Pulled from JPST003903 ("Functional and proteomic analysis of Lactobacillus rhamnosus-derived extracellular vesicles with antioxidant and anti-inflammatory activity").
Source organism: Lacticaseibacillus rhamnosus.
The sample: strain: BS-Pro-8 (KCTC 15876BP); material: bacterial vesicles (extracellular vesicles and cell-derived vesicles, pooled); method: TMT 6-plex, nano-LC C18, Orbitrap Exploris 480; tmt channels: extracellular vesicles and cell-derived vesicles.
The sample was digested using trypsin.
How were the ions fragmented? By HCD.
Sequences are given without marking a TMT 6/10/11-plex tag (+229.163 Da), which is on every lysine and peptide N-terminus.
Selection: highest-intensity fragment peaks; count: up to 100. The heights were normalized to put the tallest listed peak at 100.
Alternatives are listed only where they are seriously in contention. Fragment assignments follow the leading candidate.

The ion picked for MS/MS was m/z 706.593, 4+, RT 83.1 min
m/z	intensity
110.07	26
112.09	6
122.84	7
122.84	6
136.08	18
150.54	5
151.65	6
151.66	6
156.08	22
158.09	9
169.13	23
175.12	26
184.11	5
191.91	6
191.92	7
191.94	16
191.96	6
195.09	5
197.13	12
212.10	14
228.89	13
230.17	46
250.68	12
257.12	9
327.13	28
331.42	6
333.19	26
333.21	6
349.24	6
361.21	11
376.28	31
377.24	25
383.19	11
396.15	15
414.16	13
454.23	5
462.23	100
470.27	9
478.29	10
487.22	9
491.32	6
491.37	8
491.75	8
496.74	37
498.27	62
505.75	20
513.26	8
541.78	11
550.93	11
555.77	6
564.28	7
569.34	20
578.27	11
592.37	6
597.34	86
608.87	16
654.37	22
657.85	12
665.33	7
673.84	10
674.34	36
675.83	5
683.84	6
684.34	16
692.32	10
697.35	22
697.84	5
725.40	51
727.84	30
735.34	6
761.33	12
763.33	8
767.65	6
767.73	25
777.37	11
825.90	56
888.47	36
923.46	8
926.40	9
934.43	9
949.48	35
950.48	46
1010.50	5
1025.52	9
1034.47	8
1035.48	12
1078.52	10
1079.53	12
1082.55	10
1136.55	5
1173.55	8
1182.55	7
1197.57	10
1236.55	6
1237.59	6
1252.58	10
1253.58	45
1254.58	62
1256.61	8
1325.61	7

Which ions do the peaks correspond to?
110.07: imm H
136.08: imm Y
169.13: VP-CO internal
184.11: PN-CO internal
195.09: GH internal
197.13: VP internal
212.10: PN internal
230.17: whole tag
327.13: PND internal
333.21: a1
361.21: b1
376.28: y1
383.19: PVAD internal
414.16: PNDS internal
454.23: PVADA internal
462.23: b6++
470.27: a2
496.74: b7-H2O++
498.27: b2
505.75: b7++
513.26: y6++
541.78: y7++
550.93: y13+++
569.34: a3
578.27: b8-H2O++
597.34: b3
654.37: y3
692.32: y10++
725.40: y4
727.84: y11++
777.37: y12++
825.90: y13++
888.47: y5
923.46: b6
1010.50: b7
1025.52: y6
1082.55: y7
1173.55: b8
1197.57: y8
1252.58: b9-H2O
1253.58: b9-NH3
1254.58: b9-NH3 M+1

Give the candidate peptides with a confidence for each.
MHVPNDSYPVADADGHYAYDK
ID confidence: 99%

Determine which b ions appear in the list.
b1, b2, b3, b6, b7 and b8.